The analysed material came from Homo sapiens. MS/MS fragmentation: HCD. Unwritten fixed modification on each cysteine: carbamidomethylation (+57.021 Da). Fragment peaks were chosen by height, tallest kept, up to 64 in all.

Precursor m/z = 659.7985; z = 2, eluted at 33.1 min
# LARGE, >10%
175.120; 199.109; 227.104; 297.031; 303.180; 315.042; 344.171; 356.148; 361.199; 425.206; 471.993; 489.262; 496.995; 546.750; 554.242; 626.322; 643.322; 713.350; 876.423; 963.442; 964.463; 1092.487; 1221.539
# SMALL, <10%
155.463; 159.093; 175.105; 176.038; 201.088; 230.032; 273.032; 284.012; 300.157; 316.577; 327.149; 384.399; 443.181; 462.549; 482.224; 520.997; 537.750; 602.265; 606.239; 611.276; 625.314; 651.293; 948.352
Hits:
* PEESYSHWQR - 0.99
Calculated monoisotopic mass: 1317.5738 Da
Error: +6.5 ppm
Explained intensity: 58%
Protein: Sulfite oxidase, mitochondrial (SUOX, P51687)
Protein's organism: Homo sapiens
Measured neutral mass: 1317.582 Da
Peak assignments: 175.120 = y1 | 303.180 = y2 | 489.262 = y3 | 626.322 = y4 | 713.350 = y5 | 876.423 = y6 | 963.442 = y7 | 482.224 = y7(2+) | 1092.487 = y8 | 546.750 = y8(2+) | 1221.539 = y9 | 611.276 = y9(2+) | 227.104 = b2 | 356.148 = b3 | 443.181 = b4 | 606.239 = b5 | 537.750 = y8-18(2+) | 602.265 = y9-18(2+) | 199.109 = a2 | 651.293 = prec-17(2+) | 159.093 = W immonium